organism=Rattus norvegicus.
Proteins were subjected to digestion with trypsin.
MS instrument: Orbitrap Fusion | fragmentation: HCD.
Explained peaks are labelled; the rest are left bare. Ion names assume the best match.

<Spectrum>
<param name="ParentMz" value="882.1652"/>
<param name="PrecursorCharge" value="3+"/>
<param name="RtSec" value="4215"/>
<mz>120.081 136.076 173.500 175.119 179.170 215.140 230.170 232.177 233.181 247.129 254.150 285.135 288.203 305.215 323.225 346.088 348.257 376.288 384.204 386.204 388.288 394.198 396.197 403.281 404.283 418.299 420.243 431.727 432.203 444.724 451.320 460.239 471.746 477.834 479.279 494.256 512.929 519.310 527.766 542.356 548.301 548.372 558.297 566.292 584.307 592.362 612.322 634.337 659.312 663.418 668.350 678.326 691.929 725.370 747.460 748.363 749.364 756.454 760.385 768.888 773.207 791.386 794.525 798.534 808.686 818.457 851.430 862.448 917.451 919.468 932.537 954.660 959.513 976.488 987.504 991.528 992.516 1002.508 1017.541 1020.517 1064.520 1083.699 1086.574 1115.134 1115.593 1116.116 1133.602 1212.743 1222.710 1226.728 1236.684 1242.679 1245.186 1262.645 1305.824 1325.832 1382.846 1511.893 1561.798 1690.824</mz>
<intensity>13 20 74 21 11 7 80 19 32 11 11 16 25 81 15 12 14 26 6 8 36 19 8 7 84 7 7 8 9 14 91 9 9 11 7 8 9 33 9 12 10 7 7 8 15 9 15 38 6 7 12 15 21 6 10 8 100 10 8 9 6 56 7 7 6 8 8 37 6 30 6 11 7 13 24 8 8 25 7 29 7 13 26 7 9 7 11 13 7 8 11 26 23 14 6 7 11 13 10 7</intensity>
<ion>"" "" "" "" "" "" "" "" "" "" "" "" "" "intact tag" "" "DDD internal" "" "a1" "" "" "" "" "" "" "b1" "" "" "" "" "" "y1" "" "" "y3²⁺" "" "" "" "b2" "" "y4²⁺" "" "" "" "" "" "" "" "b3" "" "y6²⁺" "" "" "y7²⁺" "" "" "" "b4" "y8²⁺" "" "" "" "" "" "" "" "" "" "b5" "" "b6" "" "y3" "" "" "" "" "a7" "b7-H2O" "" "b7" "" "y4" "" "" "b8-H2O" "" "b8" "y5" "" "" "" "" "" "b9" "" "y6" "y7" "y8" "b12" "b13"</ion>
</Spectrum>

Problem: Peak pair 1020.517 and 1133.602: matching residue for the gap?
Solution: The gap equals 113.085 and corresponds to leucine or isoleucine (L/I), which has a residue mass of 113.084.

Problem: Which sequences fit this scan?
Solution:
1. (+304.21)-VDDDLGTIEGLEEAK(+304.21)K(+304.21)	almost certain

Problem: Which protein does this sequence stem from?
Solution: Myosin-10 (Myh10, Q9JLT0), residues 1380 to 1395.

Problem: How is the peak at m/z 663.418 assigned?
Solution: m/z: 663.418 | Ion: y6²⁺ | Description: the last 6 residues (LEEAKK), charge 2+

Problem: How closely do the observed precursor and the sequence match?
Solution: The computed m/z is 882.1669; the error is therefore -1.9 ppm.

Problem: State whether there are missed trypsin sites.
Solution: The enzyme failed to cut after K15, giving a count of 1.